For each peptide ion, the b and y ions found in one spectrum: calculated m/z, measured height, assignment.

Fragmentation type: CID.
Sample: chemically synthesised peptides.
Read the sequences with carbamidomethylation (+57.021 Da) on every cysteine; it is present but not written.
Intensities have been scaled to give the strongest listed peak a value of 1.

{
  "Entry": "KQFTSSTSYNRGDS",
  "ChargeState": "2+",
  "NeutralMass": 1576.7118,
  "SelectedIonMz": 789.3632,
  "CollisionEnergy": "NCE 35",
  "productMz": [257.161,404.229,434.199,505.277,515.746,548.242,587.752,592.309,650.818,661.286,679.341,711.306,725.316,736.842,780.389,798.338,867.421,899.385,986.417,1030.484,1073.449,1174.497,1321.566,1449.624],
  "y": [0.02,0.02,0.03,0.04,0.02,0.08,0.10,0.04,0.07,0.05,0.07,0.12,0.11,1.00,0.32,0.14,0.05,0.16,0.21,0.03,0.32,0.31,0.49,0.18],
  "assignment": ["b2","b3","y4","b4","b9++","y5","y11++","b5","b11++","y12++","b6","y6","y13++","b13++","b7","y7","b8","y8","y9","b9","y10","y11","y12","y13"]
}

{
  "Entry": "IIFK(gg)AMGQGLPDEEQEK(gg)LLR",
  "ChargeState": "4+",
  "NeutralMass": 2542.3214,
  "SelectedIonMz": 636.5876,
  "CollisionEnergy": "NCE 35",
  "productMz": [227.175,457.569,579.809,619.644,685.849,724.036,773.058,810.753,863.442],
  "y": [0.02,0.01,0.01,0.01,0.18,0.05,1.00,0.03,0.02],
  "assignment": ["b2","y10+++","y8++","y15+++","y10++","y17+++","y18+++","y19+++","y14++"]
}

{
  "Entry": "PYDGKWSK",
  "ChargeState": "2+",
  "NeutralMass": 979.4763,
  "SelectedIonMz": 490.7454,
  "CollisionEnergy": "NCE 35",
  "productMz": [147.113,234.145,261.123,360.687,374.177,376.150,417.693,420.224,433.172,442.219,548.319,561.267,605.341,720.367,747.346,834.378,883.431],
  "y": [0.02,0.08,0.23,0.03,0.01,0.19,0.29,0.07,0.06,0.12,0.02,0.08,0.23,1.00,0.06,0.14,0.28],
  "assignment": ["y1","y2","b2","y6++","b6++","b3","b7++","y3","b4","y7++","y4","b5","y5","y6","b6","b7","y7"]
}

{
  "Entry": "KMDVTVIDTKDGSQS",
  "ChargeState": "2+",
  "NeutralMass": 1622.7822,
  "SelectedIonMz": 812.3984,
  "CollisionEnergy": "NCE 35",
  "productMz": [260.143,321.140,375.170,378.162,474.238,493.189,525.259,566.308,575.286,575.783,621.284,623.821,652.332,674.354,695.848,722.332,748.351,759.877,787.438,837.358,902.465,950.443,1003.513,1049.511,1131.608,1150.559,1246.635,1249.627,1303.656,1364.654,1390.688,1495.694],
  "y": [0.02,0.01,0.10,0.01,0.14,0.04,0.01,0.01,0.12,0.03,0.17,0.05,0.02,0.56,0.08,1.00,0.04,0.32,0.61,0.59,0.77,0.82,0.11,0.29,0.12,0.42,0.13,0.18,0.04,0.14,0.09,0.11],
  "assignment": ["b2","y3","b3","y4","b4","y5","y10++","b10++","b5","y11++","y6","b11++","b12++","b6","b13++","y7","y14++","b14++","b7","y8","b8","y9","b9","y10","b10","y11","b11","y12","b12","y13","b13","y14"]
}

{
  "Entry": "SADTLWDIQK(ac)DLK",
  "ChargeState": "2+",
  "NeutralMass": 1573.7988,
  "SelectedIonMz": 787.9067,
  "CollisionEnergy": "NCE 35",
  "productMz": [260.197,274.103,375.224,488.235,544.293,545.329,600.835,651.359,658.312,673.388,674.314,708.872,714.854,744.391,901.499,902.425,1030.484,1087.578,1200.589,1301.710,1315.616,1428.701],
  "y": [0.05,0.03,0.14,0.27,0.02,0.22,0.28,0.08,0.04,0.26,0.40,0.18,0.21,0.36,0.55,0.50,0.14,1.00,0.21,0.03,0.09,0.12],
  "assignment": ["y2","b3","y3","b5","y8++","y4","y9++","y10++","b11++","y5","b6","y11++","b12++","y12++","y7","b8","b9","y8","b10","y10","b11","b12"]
}

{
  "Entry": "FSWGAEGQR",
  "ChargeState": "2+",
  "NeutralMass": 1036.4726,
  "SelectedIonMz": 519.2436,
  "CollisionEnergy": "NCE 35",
  "productMz": [175.119,235.108,303.178,360.199,402.193,421.187,445.709,478.208,489.242,549.246,560.279,617.300,678.288,803.379,863.368,890.411],
  "y": [0.03,0.11,0.03,0.25,1.00,0.03,0.06,0.06,0.28,0.06,0.21,0.59,0.06,0.34,0.02,0.05],
  "assignment": ["y1","b2","y2","y3","y7++","b3","y8++","b4","y4","b5","y5","y6","b6","y7","b8","y8"]
}

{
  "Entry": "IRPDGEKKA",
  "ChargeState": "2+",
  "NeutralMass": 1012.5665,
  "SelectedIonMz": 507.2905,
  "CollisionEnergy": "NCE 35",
  "productMz": [218.150,270.192,346.245,398.719,450.749,462.767,475.287,482.272,532.309,539.294,647.336,668.336,744.389,796.431],
  "y": [0.15,0.06,0.17,0.04,0.05,1.00,0.29,0.33,0.11,0.02,0.04,0.37,0.11,0.69],
  "assignment": ["y2","b2","y3","b7++","y8++","b8++","y4","b4","y5","b5","y6","b6","y7","b7"]
}